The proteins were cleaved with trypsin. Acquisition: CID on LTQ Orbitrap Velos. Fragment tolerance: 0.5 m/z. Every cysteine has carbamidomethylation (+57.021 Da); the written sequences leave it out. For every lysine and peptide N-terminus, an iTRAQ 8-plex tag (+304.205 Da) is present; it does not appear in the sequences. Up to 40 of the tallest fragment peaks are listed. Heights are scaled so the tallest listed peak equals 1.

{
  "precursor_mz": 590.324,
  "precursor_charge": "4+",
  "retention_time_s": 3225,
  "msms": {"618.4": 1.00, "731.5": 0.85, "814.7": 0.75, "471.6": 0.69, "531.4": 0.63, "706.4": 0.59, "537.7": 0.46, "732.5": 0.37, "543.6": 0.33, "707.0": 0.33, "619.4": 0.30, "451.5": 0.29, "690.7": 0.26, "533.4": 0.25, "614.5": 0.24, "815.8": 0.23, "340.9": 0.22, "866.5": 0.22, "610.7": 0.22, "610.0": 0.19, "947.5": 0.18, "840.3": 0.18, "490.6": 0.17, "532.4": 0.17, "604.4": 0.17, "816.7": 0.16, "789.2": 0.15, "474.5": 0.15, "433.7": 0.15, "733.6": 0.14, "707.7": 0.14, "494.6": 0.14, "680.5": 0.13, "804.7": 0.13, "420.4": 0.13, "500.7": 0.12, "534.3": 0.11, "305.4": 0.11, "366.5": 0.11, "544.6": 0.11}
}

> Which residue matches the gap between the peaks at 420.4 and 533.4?
Spacing 113.0 -> leucine or isoleucine (L/I), residue mass 113.1.

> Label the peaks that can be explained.
618.4: y6 | 731.5: y7 | 814.7: b9^2+ | 531.4: y5 | 706.4: b7^2+ | 732.5: y7 isotope | 619.4: y6 isotope | 690.7: y10^2+ | 533.4: b2 | 866.5: b5 | 947.5: y9 | 840.3: y13^2+ | 532.4: y5 isotope | 474.5: y9^2+ or y4 | 680.5: b3 | 804.7: y12^2+ | 420.4: b1 | 534.3: b2 isotope

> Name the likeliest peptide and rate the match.
1. DLM(+15.99)ADLKSEISGDLAR (99%)

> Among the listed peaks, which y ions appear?
y5, y6, y7, y9, y10, y12 and y13.

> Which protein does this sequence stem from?
Annexin A6 (Anxa6, P48037, Rattus norvegicus), residues 412 to 427 (shared; other genes: 1).

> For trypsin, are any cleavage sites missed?
The missed-cleavage count is 1, with no cut after K7.

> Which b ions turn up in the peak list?
b1, b2, b3, b5, b7 and b9.